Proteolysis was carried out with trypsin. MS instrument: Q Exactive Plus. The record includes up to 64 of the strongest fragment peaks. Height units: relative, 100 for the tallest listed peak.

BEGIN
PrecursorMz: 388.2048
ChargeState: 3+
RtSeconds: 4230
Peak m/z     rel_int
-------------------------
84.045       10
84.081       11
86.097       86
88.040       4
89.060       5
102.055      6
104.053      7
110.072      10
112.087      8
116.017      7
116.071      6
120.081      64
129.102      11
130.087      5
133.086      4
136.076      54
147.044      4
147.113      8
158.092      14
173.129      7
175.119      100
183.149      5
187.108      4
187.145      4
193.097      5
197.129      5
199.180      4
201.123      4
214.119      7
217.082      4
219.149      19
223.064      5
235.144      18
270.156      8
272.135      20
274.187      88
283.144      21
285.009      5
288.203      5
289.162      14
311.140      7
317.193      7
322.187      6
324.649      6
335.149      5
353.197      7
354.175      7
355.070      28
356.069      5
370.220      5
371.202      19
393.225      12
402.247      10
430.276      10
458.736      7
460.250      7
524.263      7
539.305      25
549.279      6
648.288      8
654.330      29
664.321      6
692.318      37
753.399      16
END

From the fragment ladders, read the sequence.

Since the precursor at m/z 388.2048 has charge 3+, its neutral mass is 1161.593 Da.

We read the y series from the C-terminus, starting from water plus a proton (19.018):
y1 175.119: +156.101 = R
y2 289.162: +114.043 = N
y3 402.247: +113.085 = L/I
y4 539.305: +137.058 = H
y5 654.330: +115.025 = D
y6 753.399: +99.069 = V
Difference between MH+ and the last y ion: 409.20 = a stretch that the mass alone does not identify

These steps get as far as (409.20 Da)VDHLNR, leaving the gaps open. Read L as L or I.

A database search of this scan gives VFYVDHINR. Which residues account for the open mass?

The gap of 409.20 is VFY, calculated 409.200.
Whole peptide: calculated 1161.593 Da, measured 1161.593.

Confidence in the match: near certain, 99%
Fragment ions:
- 175.119: y(1)
- 86.097: Imm-L/I
- 120.081: Imm-F
- 136.076: Imm-Y
- 654.330: y(5)
- 539.305: y(4)
- 283.144: int. FY-CO
- 272.135: y(2)-NH3
- 219.149: a(2)
- 753.399: y(6)
- 289.162: y(2)
- 158.092: y(1)-NH3
- 402.247: y(3)
- 110.072: Imm-H
- 270.156: y(4)²⁺
- 112.087: Imm-R-NH3
- 458.736: y(7)²⁺
- 311.140: int. FY
- 88.040: Imm-D